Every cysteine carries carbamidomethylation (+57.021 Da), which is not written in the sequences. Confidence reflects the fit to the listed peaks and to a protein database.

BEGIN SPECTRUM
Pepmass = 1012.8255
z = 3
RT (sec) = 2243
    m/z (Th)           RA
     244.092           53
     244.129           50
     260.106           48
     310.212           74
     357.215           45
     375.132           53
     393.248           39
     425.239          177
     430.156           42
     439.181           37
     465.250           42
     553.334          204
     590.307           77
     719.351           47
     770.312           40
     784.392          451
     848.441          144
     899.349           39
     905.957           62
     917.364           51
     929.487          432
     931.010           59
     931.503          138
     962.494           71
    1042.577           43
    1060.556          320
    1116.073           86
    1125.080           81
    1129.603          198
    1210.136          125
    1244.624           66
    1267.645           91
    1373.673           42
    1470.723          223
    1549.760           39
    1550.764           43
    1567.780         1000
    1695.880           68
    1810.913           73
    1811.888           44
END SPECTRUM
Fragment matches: {"590.31": "y5", "719.35": "y6", "929.49": "y8", "465.25": "y8(2+)", "1042.58": "y9", "1129.60": "y10", "1244.62": "y11", "1373.67": "y12", "1470.72": "y13", "1567.78": "y14", "784.39": "y14(2+)", "1695.88": "y15", "848.44": "y15(2+)", "1810.91": "y16", "905.96": "y16(2+)", "962.49": "y17(2+)", "1060.56": "y19(2+)", "1125.08": "y20(2+)", "1210.14": "y22(2+)", "1267.65": "y23(2+)", "260.11": "b3", "375.13": "b4", "917.36": "b9", "1549.76": "y14-H2O", "1550.76": "y14-NH3", "1116.07": "y20-H2O(2+)", "770.31": "b8-H2O", "899.35": "b9-H2O", "244.09": "internal DQ", "244.13": "internal DK", "310.21": "internal PVI", "357.22": "internal IDK", "425.24": "internal PVID", "430.16": "internal ADQD", "439.18": "internal PPED", "553.33": "internal PVIDK"}
Proposed peptide: GMADQDGLEPVIDKPPEDSLPLEMLGNR 0.99
Modified residues: none | Elemental formula: C129H210N34O46S2 | Monoisotopic mass: 3035.4580 Da | Explained intensity: 94% | Bond coverage: 18 of 27 | Source protein: Inter-alpha-trypsin inhibitor heavy chain H1 (ITIH1, A0A8M1FNZ0) | Measured neutral mass: 3035.455 Da

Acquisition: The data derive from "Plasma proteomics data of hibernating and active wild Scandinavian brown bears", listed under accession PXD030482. This one is from Ursus arctos arctos. Plasma proteomics of wild subadult Scandinavian brown bears sampled during hibernation (winter) and in the active state (summer). Paired winter and summer samples from the same bears allow identification of proteins linked to hibernation physiology. Sample details: material: blood plasma (EDTA); extract: 50K MWCO filter permeate. The proteins had been digested by trypsin. Fragmentation: HCD; instrument: Q Exactive HF.